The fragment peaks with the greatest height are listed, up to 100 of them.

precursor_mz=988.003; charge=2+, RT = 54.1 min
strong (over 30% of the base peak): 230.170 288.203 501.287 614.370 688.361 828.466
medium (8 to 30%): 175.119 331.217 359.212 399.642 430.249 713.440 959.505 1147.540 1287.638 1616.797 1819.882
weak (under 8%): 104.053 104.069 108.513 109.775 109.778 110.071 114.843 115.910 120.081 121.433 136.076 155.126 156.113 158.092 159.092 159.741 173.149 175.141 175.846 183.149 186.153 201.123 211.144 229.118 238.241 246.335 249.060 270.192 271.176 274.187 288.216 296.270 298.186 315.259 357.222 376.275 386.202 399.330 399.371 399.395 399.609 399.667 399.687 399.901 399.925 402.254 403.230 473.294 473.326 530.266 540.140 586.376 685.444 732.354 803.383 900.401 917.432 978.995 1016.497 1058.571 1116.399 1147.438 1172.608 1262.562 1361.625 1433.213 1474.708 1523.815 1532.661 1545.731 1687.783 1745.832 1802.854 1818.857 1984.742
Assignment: (tmt)-EAALVDMVNDGVEDLR (confidence 0.99)
Calculated monoisotopic mass: 1973.9931 Da
Bond coverage: 13 of 15
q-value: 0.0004
Neutral mass: 1973.991 Da
What each peak is: [(288.203, "y2"), (688.361, "y6"), (828.466, "b6"), (230.170, "whole tag"), (614.370, "b4"), (501.287, "b3"), (359.212, "b1"), (175.119, "y1"), (1147.540, "y10"), (430.249, "b2"), (713.440, "b5"), (959.505, "b7"), (331.217, "a1"), (1287.638, "b10"), (1616.797, "y15"), (1361.625, "y12"), (1058.571, "b8"), (1262.562, "y11"), (1474.708, "y13"), (158.092, "y1-NH3"), (1687.783, "b14"), (403.230, "y3"), (271.176, "y2-NH3"), (402.254, "a2"), (917.432, "y8"), (473.294, "a3"), (586.376, "a4"), (900.401, "y8-NH3"), (978.995, "prec-H2O²⁺"), (1016.497, "y9"), (104.053, "Imm-M"), (270.192, "y2-H2O"), (229.118, "int VE"), (1172.608, "b9"), (201.123, "int VE-CO"), (685.444, "a5"), (803.383, "y7"), (386.202, "y3-NH3")]

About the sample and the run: In terms of species, the sample is from Rattus norvegicus. Proteolysis: trypsin. Acquisition details: instrument Q Exactive, fragmentation HCD.